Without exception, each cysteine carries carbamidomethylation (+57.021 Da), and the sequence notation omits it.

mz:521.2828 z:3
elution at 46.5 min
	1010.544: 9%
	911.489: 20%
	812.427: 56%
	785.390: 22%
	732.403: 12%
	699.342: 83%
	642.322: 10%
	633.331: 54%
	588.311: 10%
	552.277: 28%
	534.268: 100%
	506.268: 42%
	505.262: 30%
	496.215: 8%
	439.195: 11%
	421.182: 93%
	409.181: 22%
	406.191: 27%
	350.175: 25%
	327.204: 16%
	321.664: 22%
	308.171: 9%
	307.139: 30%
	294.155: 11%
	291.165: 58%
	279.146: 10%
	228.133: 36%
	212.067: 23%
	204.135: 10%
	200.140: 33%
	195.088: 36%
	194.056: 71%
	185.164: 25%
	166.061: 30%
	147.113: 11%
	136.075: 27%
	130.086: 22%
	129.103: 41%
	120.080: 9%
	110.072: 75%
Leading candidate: KPQTPPTVTN[Deamidated]HVGGK
Probability: 0.70
Observed mass: 1560.827 Da
Explained peaks:
	1010.544: 9% [?]
	911.489: 20% [?]
	812.427: 56% [y8]
	785.390: 22% [?]
	732.403: 12% [b7-H2O]
	699.342: 83% [?]
	642.322: 10% [?]
	633.331: 54% [?]
	588.311: 10% [?]
	552.277: 28% [?]
	534.268: 100% [?]
	506.268: 42% [?]
	505.262: 30% [?]
	496.215: 8% [?]
	439.195: 11% [?]
	421.182: 93% [?]
	409.181: 22% [?]
	406.191: 27% [?]
	350.175: 25% [?]
	327.204: 16% [?]
	321.664: 22% [?]
	308.171: 9% [?]
	307.139: 30% [?]
	294.155: 11% [?]
	291.165: 58% [?]
	279.146: 10% [?]
	228.133: 36% [b4++]
	212.067: 23% [?]
	204.135: 10% [y2]
	200.140: 33% [?]
	195.088: 36% [?]
	194.056: 71% [?]
	185.164: 25% [?]
	166.061: 30% [?]
	147.113: 11% [y1]
	136.075: 27% [?]
	130.086: 22% [y1-NH3]
	129.103: 41% [y1-H2O]
	120.080: 9% [?]
	110.072: 75% [Imm-H]

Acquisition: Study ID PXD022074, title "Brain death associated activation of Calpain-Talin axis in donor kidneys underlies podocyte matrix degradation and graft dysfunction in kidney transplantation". The sample is from Homo sapiens. The proteins had been digested by trypsin. Data acquired on Q Exactive HF.